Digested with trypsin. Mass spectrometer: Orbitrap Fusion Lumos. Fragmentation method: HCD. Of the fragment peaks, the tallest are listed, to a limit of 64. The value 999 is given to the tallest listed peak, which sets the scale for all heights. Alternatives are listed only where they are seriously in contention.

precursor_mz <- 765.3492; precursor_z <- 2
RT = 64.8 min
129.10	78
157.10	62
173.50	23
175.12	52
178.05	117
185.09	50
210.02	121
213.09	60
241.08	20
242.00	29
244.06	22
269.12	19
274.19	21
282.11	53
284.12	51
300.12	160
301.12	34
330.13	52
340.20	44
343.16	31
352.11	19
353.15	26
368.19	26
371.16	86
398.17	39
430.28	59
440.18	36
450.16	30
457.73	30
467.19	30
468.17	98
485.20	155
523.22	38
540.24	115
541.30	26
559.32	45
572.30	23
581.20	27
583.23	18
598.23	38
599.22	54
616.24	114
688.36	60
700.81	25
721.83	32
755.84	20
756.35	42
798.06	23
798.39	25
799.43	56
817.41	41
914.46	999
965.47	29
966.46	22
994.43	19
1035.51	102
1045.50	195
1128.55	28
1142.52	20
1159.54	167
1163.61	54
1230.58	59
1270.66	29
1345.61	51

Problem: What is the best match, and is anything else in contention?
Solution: SPDANMPEEEGVVR (prob. 99%)

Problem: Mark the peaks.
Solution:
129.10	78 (unknown)
157.10	62 (a2)
173.50	23 (unknown)
175.12	52 (y1)
178.05	117 (unknown)
185.09	50 (b2)
210.02	121 (unknown)
213.09	60 (int. PD)
241.08	20 (unknown)
242.00	29 (unknown)
244.06	22 (unknown)
269.12	19 (unknown)
274.19	21 (y2)
282.11	53 (b3-H2O)
284.12	51 (int. PDA)
300.12	160 (b3)
301.12	34 (int. DAN)
330.13	52 (unknown)
340.20	44 (unknown)
343.16	31 (a4)
352.11	19 (unknown)
353.15	26 (b4-H2O)
368.19	26 (unknown)
371.16	86 (b4)
398.17	39 (int. PDAN)
430.28	59 (y4)
440.18	36 (unknown)
450.16	30 (unknown)
457.73	30 (y8^2)
467.19	30 (b5-H2O)
468.17	98 (b5-NH3)
485.20	155 (b5)
523.22	38 (unknown)
540.24	115 (unknown)
541.30	26 (unknown)
559.32	45 (y5)
572.30	23 (unknown)
581.20	27 (unknown)
583.23	18 (unknown)
598.23	38 (b6-H2O)
599.22	54 (b6-NH3)
616.24	114 (b6)
688.36	60 (y6)
700.81	25 (unknown)
721.83	32 (y13^2)
755.84	20 (unknown)
756.35	42 (prec-H2O^2)
798.06	23 (unknown)
798.39	25 (unknown)
799.43	56 (unknown)
817.41	41 (y7)
914.46	999 (y8)
965.47	29 (unknown)
966.46	22 (unknown)
994.43	19 (unknown)
1035.51	102 (unknown)
1045.50	195 (y9)
1128.55	28 (unknown)
1142.52	20 (y10-NH3)
1159.54	167 (y10)
1163.61	54 (unknown)
1230.58	59 (y11)
1270.66	29 (unknown)
1345.61	51 (y12)
Likely interfering peptide: GPNVKGEYDVTVPR/2 at m/z 765.90, with b3 269.12, b4 368.19, y9 1035.51, y10 1163.61